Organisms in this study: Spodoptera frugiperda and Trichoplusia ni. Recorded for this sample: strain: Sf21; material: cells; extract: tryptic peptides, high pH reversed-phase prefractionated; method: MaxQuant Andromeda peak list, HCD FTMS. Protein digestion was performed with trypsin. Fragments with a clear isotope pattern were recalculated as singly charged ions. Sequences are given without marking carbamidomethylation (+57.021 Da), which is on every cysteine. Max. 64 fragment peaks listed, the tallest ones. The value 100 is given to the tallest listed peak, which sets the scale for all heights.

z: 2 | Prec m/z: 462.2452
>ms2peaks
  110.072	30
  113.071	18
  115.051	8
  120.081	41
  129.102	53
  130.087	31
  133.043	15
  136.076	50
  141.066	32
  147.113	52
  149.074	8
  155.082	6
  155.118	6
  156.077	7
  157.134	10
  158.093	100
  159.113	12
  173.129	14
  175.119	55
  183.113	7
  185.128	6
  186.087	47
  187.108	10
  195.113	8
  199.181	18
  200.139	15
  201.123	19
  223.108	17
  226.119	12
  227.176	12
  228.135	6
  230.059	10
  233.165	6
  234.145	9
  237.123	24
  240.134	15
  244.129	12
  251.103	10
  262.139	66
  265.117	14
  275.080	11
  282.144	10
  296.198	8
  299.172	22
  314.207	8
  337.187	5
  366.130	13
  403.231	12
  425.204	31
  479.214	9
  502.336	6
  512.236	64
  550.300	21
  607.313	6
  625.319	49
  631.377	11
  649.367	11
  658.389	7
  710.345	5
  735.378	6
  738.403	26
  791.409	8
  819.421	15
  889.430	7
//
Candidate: NALLSYDK [confident]
Formula: C41H66N10O14
Monoisotopic mass: 922.4760 Da
Precursor mass error: -0.2 ppm
Share of listed intensity explained: 61%
Precursor neutral mass: 922.476 Da
Fragment matches: {"129.102": "y(1)-H2O+", "130.087": "y(1)-NH3+", "136.076": "immonium Y", "147.113": "y(1)+", "157.134": "internal AL-CO", "158.093": "a(2)+", "173.129": "internal LS-CO", "183.113": "internal LS-H2O", "185.128": "internal AL", "186.087": "b(2)+", "199.181": "internal LL-CO", "201.123": "internal LS", "223.108": "internal SY-CO", "227.176": "internal LL", "244.129": "y(2)-H2O+", "251.103": "internal SY", "262.139": "y(2)+", "282.144": "b(3)-NH3+", "296.198": "internal LLS-H2O", "299.172": "b(3)+", "314.207": "internal LLS", "366.130": "internal SYD", "425.204": "y(3)+", "479.214": "internal LSYD", "512.236": "y(4)+", "607.313": "y(5)-H2O+", "625.319": "y(5)+", "738.403": "y(6)+"}